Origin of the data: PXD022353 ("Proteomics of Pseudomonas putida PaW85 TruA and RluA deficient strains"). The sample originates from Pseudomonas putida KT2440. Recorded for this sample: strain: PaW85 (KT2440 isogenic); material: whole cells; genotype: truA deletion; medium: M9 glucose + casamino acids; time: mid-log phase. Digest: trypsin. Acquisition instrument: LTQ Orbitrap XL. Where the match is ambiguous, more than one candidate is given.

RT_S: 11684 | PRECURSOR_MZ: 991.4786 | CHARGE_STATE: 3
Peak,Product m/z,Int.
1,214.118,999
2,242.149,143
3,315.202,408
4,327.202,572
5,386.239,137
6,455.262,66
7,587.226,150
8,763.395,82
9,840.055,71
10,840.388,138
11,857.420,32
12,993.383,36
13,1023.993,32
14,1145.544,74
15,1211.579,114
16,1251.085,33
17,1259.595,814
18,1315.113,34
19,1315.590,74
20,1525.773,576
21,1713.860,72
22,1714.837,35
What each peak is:
  214.118 b2
  1259.595 b11
  1525.773 y15
  327.202 b3
  315.202 y3
  587.226 internal-PMGWD
  242.149 internal-LQ
  386.239 y4
  763.395 y15++
  1145.544 y22++
  1713.860 y17
  455.262 b4
  1315.113 y25-NH3++
  1251.085 y24-NH3++
  1023.993 y20++
  857.420 y17++
Ranking:
1) NVLQPMGWDAFGMPAENAAMKNNVAPAK, probability 90%
Modifications: none
Theoretical neutral mass: 2971.4143 Da
Precursor mass error: -0.1 ppm
Intensity explained: 90%
Protein: Leucine--tRNA ligase (leuS, Q88DN1)
Residues: 72-99
Order not shown by the fragments: N1-V2, P5-M6, G7-W8, D9-F11, G12-M13, P14-V24, P26-K28